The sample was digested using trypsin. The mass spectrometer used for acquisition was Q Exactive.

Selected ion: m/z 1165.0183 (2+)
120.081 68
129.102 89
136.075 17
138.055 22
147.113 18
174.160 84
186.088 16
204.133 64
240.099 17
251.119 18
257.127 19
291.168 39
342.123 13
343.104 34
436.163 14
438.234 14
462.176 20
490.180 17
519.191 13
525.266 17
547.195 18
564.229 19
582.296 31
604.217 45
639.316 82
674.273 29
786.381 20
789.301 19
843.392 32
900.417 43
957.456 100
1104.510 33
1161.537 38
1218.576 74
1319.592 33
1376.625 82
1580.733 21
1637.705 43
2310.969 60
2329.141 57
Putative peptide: QGACFGGAGGFGTGGFGGGFGGSFSGK
Match probability: 0.90
Observed mass: 2328.022 Da
Matched peaks: 120.081 is immonium F; 129.102 is y1-H2O; 147.113 is y1; 186.088 is b2; 204.133 is y2; 240.099 is b3-NH3; 257.127 is b3; 291.168 is y3; 342.123 is b4-H2O; 343.104 is b4-NH3; 438.234 is y4; 490.180 is b5-NH3; 525.266 is y5; 547.195 is b6-NH3; 564.229 is b6; 582.296 is y6; 604.217 is b7-NH3; 639.316 is y7; 674.273 is b8-H2O; 786.381 is y8; 789.301 is b10-NH3; 843.392 is y9; 900.417 is y10; 957.456 is y11; 1104.510 is y12; 1161.537 is y13; 1218.576 is y14; 1319.592 is y15; 1376.625 is y16; 1580.733 is y18; 1637.705 is y19